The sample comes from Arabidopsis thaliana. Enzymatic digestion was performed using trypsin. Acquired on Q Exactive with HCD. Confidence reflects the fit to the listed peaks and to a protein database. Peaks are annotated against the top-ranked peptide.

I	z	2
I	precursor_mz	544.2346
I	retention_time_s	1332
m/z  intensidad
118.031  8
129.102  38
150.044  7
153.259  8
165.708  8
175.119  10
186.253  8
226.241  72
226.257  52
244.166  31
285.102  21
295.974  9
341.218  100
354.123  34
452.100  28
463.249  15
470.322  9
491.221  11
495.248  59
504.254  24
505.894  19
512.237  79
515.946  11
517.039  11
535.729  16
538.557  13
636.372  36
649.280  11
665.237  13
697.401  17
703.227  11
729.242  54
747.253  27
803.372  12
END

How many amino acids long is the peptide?
The peptide is 9 residues long.

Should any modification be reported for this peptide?
Yes, it has oxidation on M2 and phosphorylation on S3.

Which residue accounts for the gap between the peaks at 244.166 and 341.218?
Spacing 97.052 -> proline (P), residue mass 97.053.

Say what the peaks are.
y2+ +PK	244.166
y3+ +P	341.218
y6+ +PPT	636.372
y7+ +S(+79.97)	803.372
b2+ +HM(+15.99)	285.102
b3+ +S(+79.97)	452.100
b6+ +PPT	747.253
y1-H2O+	129.102
b3-H3PO4+	354.123
b6-H3PO4+	649.280
b6-H2O+	729.242
prec-H3PO4++	495.248
prec-CH4SO++	512.237

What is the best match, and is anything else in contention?
HM(+15.99)S(+79.97)PPTPPK
Conf.: secure

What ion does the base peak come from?
Assignment for m/z 341.218: y3+, i.e. the last 3 residues (PPK), charge 1+.

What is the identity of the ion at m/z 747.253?
mz=747.253; ion=b6+; description=the first 6 residues (HMSPPT), charge 1+

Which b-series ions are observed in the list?
b2, b3 and b6.

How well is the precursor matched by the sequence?
The theoretical value, m/z 544.2357, yields a relative error of -2.1 ppm.